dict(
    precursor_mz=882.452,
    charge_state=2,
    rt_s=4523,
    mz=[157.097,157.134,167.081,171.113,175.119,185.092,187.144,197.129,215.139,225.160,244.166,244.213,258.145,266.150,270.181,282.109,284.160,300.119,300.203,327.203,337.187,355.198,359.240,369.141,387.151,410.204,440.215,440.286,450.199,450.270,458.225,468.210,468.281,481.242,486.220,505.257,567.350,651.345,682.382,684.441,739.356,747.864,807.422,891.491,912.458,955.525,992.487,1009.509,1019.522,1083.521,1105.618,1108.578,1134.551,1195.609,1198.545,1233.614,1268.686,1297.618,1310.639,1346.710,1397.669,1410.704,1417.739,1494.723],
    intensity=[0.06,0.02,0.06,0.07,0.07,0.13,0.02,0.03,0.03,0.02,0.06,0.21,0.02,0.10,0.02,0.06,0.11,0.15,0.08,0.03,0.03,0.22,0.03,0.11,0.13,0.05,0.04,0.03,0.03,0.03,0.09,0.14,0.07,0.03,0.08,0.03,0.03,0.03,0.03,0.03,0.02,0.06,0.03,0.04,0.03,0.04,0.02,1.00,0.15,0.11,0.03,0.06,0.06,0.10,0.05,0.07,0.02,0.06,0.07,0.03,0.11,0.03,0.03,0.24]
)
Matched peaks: 175.119 -> y1 | 359.240 -> y3 | 651.345 -> y5 | 912.458 -> y7 | 1009.509 -> y8 | 505.257 -> y8^2+ | 1108.578 -> y9 | 1195.609 -> y10 | 1310.639 -> y11 | 1397.669 -> y12 | 1494.723 -> y13 | 747.864 -> y13^2+ | 171.113 -> b2 | 270.181 -> b3 | 992.487 -> y8-NH3 | 739.356 -> y13-NH3^2+ | 266.150 -> int VPS-H2O | 282.109 -> int PSD-H2O | 284.160 -> int VPS | 300.119 -> int PSD | 387.151 -> int PSDS | 486.220 -> int PSDSV
Peptide matches:
1. IGVPSDSVPNFYEALR | 0.99
Modifications: none
Elemental formula: C80H122N20O25
Calculated monoisotopic mass: 1762.8890 Da
Bond coverage: 11 of 15
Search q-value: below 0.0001
From protein: Sec6 protein, putative (EHI_081420, C4M5A1)
Protein's organism: Entamoeba histolytica
Neutral mass: 1762.889 Da
Residues the ladder does not order: I1-G2, N10-F11, Y12-E13, A14-L15

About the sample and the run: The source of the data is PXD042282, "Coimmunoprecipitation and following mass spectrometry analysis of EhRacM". Organism of origin: Entamoeba histolytica HM-1:IMSS. Conditions of this sample: strain: HM-1:IMSS; material: trophozoites; genotype: empty vector (pEhEx-HA mock); treatment: DSP crosslinking; medium: BIS medium; extract: anti-HA co-immunoprecipitation eluate. Digestion: trypsin. Recorded on Orbitrap Fusion Lumos.